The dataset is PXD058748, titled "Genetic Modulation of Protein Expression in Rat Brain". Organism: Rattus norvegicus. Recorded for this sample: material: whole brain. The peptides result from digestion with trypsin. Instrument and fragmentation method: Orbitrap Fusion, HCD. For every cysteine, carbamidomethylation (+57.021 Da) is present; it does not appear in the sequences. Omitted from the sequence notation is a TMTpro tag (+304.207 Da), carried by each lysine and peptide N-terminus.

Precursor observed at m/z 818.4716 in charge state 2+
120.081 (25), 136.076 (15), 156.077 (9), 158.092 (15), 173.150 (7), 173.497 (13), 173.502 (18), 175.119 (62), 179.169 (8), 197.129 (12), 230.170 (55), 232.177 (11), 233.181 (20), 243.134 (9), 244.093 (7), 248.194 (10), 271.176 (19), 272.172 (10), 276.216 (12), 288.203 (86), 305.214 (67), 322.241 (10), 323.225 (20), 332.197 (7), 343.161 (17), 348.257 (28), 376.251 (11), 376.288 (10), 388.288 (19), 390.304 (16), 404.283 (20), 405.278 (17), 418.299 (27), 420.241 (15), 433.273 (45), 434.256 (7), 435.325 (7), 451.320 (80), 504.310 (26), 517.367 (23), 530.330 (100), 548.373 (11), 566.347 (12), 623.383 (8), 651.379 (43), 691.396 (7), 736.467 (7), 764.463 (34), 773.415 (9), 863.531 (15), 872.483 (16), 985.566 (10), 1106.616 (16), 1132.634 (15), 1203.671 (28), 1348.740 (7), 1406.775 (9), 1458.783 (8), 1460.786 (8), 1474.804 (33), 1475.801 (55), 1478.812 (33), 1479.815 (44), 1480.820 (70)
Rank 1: QAFIVQDLEIR [firm]
PTMs: only the fixed ones | Explained intensity: 47% | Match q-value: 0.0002 | Precursor neutral mass: 1634.929 Da | Residues the ladder does not order: Q6-D7, L8-E9
Labelled peaks:
530.330: y4
288.203: y2
305.214: cleaved tag
175.119: y1
433.273: b1
651.379: b3
764.463: b4
1203.671: y10
504.310: b2
120.081: imm F
271.176: y2-NH3
343.161: internal VQD
405.278: a1
1106.616: b7
872.483: y7
1132.634: y9
863.531: b5
158.092: y1-NH3
985.566: y8
773.415: y6
623.383: a3
332.197: internal AFI
1348.740: b9
736.467: a4